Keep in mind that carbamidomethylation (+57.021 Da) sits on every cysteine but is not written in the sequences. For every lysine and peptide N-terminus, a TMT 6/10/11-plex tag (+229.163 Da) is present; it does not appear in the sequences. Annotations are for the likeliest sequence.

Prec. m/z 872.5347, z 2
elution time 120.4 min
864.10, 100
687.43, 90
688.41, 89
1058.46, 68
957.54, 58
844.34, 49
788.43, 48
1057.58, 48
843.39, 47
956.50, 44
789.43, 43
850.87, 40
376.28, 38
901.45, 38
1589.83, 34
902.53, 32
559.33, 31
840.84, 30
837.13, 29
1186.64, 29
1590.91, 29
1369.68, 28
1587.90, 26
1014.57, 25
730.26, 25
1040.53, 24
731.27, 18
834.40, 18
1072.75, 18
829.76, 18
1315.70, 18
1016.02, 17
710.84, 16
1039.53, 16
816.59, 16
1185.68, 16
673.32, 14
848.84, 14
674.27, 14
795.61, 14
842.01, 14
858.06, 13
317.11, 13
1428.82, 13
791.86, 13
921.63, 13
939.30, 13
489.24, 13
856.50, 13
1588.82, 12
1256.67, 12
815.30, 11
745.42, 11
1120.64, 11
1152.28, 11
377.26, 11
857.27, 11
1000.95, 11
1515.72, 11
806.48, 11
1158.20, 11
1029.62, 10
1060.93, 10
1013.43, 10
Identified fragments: {"687.43": "y4", "788.43": "y5", "1057.58": "b8", "843.39": "b6", "956.50": "b7", "376.28": "y1", "901.45": "y6", "559.33": "b3", "1014.57": "y7", "730.26": "b5", "1040.53": "b8-NH3", "1039.53": "b8-H2O", "1185.68": "y9", "673.32": "b4", "317.11": "b1", "489.24": "y2", "377.26": "y1 M+1"}
Putative peptide: SIENGLLTPTLK
Chance of being right: 99%
Modified residues: only the fixed ones; Chemical formula: C73[13C]8H140N16[15N]2O23; Intensity explained: 33%; Bond coverage: 9 of 11; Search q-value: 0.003; Source protein: Long-chain-fatty-acid--CoA ligase 5 (ACSL5, Q9ULC5); Location: 649-660; Protein's organism: Homo sapiens; Neutral mass: 1743.055 Da; Specificity: one end was not made by the enzyme; Residues whose order the peaks leave open: I2-E3, P9-T10

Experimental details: Organism of origin: Homo sapiens. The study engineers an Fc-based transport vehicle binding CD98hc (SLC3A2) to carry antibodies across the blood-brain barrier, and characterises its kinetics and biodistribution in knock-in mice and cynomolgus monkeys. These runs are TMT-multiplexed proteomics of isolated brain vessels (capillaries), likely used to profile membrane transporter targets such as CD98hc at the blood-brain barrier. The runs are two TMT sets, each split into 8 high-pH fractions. Brain capillaries lysed in DDM buffer, sonicated, reduced/alkylated, TCA-precipitated, LysC/trypsin digested, TMT 10-plex labelled, pooled, high-pH reversed-phase fractionated into 8 fractions; LC-MS2/MS3 on Orbitrap Fusion. Digestion of the proteins employed trypsin. Instrument and fragmentation method: Orbitrap Fusion, CID. Fragments were measured at unit resolution, so match them within 0.5 m/z.